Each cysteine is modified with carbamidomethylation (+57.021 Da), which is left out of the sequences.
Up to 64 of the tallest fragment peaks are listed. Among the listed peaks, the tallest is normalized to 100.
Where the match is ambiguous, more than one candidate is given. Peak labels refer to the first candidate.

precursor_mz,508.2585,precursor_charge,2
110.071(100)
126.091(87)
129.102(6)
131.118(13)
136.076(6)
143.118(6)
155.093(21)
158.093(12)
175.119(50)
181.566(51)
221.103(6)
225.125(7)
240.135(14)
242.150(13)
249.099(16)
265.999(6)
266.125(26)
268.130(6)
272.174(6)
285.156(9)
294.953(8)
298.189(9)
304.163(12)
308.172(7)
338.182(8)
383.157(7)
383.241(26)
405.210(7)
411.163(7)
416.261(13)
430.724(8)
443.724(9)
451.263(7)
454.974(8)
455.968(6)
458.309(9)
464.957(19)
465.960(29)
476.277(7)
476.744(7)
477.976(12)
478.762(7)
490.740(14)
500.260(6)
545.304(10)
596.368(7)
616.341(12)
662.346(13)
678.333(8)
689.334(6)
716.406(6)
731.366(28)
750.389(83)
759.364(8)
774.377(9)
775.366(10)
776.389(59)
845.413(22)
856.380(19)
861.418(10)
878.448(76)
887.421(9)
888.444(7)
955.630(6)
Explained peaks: 175.119 [y1 +R], 338.182 [y2 +Y], 451.263 [y3 +I], 750.389 [y6 +GQN], 878.448 [y7 +Q], 266.125 [b2 +HQ], 678.333 [b6], 158.093 [y1-NH3], 861.418 [y7-NH3], 249.099 [b2-NH3], 110.071 [imm H], 136.076 [imm Y]
Peptide call: HQGQNIYR - near certain, 98%
Modified residues: none
Formula: C43H66N16O13
Precursor mass error: +2.9 ppm
Bond coverage: 5 of 7
Species: Saccharomyces cerevisiae

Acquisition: Sample organism: Saccharomyces cerevisiae. Recorded for this sample: material: cells; medium: medium lacking leucine and uracil. Digest: trypsin. Peptides were fragmented with HCD and the spectra were recorded on Orbitrap Eclipse.